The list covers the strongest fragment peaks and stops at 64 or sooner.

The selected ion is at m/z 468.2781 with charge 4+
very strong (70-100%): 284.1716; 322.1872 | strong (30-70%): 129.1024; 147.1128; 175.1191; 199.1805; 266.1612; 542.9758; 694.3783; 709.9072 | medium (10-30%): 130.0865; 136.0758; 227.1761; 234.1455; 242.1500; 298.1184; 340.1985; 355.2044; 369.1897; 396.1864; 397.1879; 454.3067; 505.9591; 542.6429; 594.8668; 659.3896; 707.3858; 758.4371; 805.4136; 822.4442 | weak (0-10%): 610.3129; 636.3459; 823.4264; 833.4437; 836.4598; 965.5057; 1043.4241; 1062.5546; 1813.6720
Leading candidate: LLQPTEAPRKPANPPIK
ID confidence: 90%
Elemental formula: C85H144N24O23
Monoisotopic mass: 1869.0836 Da
Precursor error: -0.2 ppm
Share of listed intensity explained: 36%
Source protein: ATPase MORC2A (Morc2a, Q69ZX6)
Protein positions: 665-681
Observed mass: 1869.083 Da
Order taken from the database: A7-N13, P14-I16
Fragment annotation:
129.1024  y1-H2O
199.1805  a2
147.1128  y1
709.9072  y13++
130.0865  y1-NH3
454.3067  y4
505.9591  y14+++
758.4371  y14++
659.3896  y12++
594.8668  y11++
227.1761  b2
833.4437  b8-NH3

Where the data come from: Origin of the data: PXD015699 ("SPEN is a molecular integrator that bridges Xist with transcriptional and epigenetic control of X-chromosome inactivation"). Organism(s): Mus musculus. Sample conditions: material: nuclear extract; extract: GFP-trap immunoprecipitate. Protein cleavage by trypsin. Setup: Q Exactive HF-X, HCD.